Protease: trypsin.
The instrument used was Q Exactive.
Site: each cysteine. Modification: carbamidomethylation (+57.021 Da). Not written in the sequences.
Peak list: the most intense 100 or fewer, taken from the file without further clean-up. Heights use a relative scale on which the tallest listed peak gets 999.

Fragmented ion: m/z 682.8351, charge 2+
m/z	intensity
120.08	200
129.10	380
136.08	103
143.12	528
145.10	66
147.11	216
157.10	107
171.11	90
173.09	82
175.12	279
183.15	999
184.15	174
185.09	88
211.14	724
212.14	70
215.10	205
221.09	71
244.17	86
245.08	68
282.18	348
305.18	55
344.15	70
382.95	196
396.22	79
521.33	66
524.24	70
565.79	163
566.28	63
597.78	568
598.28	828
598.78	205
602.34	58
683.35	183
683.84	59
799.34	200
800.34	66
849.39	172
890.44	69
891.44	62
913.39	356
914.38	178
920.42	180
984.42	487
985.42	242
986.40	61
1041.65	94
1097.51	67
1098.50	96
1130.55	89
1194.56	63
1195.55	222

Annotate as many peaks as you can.
  175.12 y1
  524.24 y4
  799.34 y7
  984.42 y9
  1097.51 y10
  1194.56 y11
  597.78 y11 2+
  171.11 b2
  849.39 y8-CH4SO
  920.42 y9-CH4SO
  565.79 y11-CH4SO 2+
  143.12 a2
  282.18 internal-PLA
  396.22 internal-PLAN
  120.08 Imm-F
  598.28 y11 2+ isotope
  598.78 y11 2+ 2nd isotope
  800.34 y7 isotope
  985.42 y9 isotope

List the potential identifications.
#1 AVPLANGAM(+15.99)SFDR 0.99

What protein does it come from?
Uncharacterized protein (THAPSDRAFT_20812, B8BQT6, Thalassiosira pseudonana), residues 35 to 47.